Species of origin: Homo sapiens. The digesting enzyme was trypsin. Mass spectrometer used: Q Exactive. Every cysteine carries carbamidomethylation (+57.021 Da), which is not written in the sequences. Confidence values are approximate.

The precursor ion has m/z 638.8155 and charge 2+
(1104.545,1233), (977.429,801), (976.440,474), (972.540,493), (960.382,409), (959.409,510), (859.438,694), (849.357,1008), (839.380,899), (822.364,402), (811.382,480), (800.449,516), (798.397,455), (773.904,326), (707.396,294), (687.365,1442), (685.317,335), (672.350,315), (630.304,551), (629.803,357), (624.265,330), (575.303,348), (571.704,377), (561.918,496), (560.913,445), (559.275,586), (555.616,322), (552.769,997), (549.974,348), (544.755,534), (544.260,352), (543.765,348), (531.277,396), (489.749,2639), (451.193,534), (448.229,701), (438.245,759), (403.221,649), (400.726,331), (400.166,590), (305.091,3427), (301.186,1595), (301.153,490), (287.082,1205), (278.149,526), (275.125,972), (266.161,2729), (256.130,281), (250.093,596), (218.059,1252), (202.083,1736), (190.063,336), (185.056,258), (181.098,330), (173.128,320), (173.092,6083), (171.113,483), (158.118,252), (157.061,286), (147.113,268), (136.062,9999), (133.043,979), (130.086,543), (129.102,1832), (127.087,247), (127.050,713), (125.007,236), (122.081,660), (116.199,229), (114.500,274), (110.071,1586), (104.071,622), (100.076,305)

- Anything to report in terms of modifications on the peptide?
  Nope.

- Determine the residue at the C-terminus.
  Glycine (G)

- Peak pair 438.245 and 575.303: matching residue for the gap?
  Observed 137.058, residue mass 137.059, matched to histidine (H).

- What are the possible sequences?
  1. CGSLGNIHHKPG, 0.99

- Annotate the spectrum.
  imm. H 110.071
a1 133.043
y2 173.092
a2 190.063
b2 218.059
b3-H2O 287.082
y3 301.186
b3 305.091
b4-H2O 400.166
int HHK 403.221
y4 438.245
b10-H2O 2+ 543.765
b10-NH3 2+ 544.260
b10 2+ 552.769
y5 575.303
parent-H2O 2+ 629.803
parent-NH3 2+ 630.304
a8 811.382
b8-NH3 822.364
b8 839.380
b9-NH3 959.409
y9 972.540
b9 976.440
b10 1104.545

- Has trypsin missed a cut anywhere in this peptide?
  Missed sites: 0.

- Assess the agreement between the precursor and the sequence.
  Compared with the calculated m/z (638.8144), the error amounts to +1.7 ppm.